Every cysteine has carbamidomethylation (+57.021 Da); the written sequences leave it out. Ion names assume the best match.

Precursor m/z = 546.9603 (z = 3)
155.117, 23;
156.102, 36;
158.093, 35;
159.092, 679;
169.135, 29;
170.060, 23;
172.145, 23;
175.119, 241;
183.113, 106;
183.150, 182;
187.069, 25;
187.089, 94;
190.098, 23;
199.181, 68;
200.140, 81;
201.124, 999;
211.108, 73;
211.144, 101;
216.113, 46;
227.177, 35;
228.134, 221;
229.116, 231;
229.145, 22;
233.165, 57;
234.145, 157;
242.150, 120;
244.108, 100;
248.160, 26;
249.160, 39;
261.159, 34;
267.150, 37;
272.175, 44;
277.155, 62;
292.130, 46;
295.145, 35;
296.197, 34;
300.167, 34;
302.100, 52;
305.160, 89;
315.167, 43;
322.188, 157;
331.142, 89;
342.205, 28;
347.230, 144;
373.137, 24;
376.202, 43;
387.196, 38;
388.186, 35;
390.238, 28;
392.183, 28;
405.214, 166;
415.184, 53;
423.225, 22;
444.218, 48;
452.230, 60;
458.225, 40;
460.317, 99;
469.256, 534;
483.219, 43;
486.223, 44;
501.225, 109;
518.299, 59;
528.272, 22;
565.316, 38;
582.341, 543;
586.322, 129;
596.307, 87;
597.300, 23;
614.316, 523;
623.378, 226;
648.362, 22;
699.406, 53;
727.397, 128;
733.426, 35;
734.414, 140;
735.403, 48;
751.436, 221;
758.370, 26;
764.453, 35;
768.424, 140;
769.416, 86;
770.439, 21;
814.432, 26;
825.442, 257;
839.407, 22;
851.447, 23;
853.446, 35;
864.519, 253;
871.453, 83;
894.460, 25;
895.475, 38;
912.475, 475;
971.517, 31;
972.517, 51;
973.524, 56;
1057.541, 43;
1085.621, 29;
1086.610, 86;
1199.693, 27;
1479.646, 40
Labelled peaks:
* 201.124 = internal IS
* 159.092 = W immonium
* 582.341 = y4+
* 469.256 = y3+
* 614.316 = b6+
* 912.475 = y7+
* 825.442 = y6+
* 175.119 = y1+
* 322.188 = y2+
* 768.424 = y5+
* 586.322 = a6+
* 727.397 = b7+
* 183.113 = b2-NH3+
* 244.108 = internal GW
* 331.142 = internal SGW
* 305.160 = y2-NH3+
* 596.307 = b6-H2O+
* 871.453 = b9+
* 200.140 = b2+
* 199.181 = internal LI-CO
* 452.230 = y3-NH3+
* 233.165 = internal LF-CO
* 699.406 = a7+
* 415.184 = internal DEGL
* 302.100 = internal DEG
* 216.113 = internal GW-CO
* 483.219 = b5-H2O+
* 1057.541 = b10+
* 376.202 = y5-NH3++
* 315.167 = b3+
* 565.316 = y4-NH3+
* 267.150 = internal FF-CO
* 227.177 = internal LI
* 295.145 = internal FF
* 158.093 = y1-NH3+
* 853.446 = b9-H2O+
* 261.159 = internal LF
* 814.432 = b8+
* 894.460 = y7-H2O+
* 373.137 = internal ADEG
* 172.145 = a2+
Suggested sequence: KADEGLISGWLFFR [secure, 99%]
PTMs: none
Mass error: +1.5 ppm
Explained intensity: 61%
Bonds covered: 10 of 13
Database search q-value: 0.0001
Protein match: Calcium-transporting ATPase (100302733, C7AQP4)
Position in protein: 823-836
Taxon: Bombyx mori
Precursor neutral mass: 1637.859 Da
Residues the ladder does not order: K1-A2, E4-L6

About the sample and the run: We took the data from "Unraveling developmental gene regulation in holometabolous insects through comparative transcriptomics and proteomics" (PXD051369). Sample organism: Bombyx mori. Sample conditions: material: whole animal; time: egg, freshly laid (white); stage: egg. The proteins were cleaved with trypsin. Which instrument and fragmentation? Orbitrap Exploris 480 and HCD.